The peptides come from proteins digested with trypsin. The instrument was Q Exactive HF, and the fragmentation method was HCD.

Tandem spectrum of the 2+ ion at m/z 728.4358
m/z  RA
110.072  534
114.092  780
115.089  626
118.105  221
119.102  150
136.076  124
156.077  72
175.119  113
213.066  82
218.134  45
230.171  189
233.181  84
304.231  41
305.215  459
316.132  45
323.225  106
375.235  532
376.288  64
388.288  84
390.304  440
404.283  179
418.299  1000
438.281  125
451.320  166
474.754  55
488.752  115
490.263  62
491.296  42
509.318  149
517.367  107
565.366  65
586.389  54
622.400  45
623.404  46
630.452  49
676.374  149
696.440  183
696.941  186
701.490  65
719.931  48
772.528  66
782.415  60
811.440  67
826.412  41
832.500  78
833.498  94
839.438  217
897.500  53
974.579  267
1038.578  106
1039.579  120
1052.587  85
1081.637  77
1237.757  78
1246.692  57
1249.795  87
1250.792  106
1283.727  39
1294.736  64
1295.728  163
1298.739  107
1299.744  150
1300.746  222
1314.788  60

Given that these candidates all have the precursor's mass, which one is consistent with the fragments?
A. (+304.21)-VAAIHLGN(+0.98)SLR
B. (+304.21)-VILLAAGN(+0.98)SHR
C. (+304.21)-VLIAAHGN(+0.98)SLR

Choose C, (+304.21)-VLIAAHGN(+0.98)SLR.

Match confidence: 99%
Ion assignments: [(110.072, "imm. H"), (175.119, "y1"), (305.215, "whole tag"), (375.235, "y3"), (376.288, "a1"), (404.283, "b1"), (490.263, "y4"), (517.367, "b2"), (630.452, "b3"), (701.490, "b4"), (772.528, "b5"), (826.412, "y8"), (1052.587, "y10"), (1081.637, "b8")]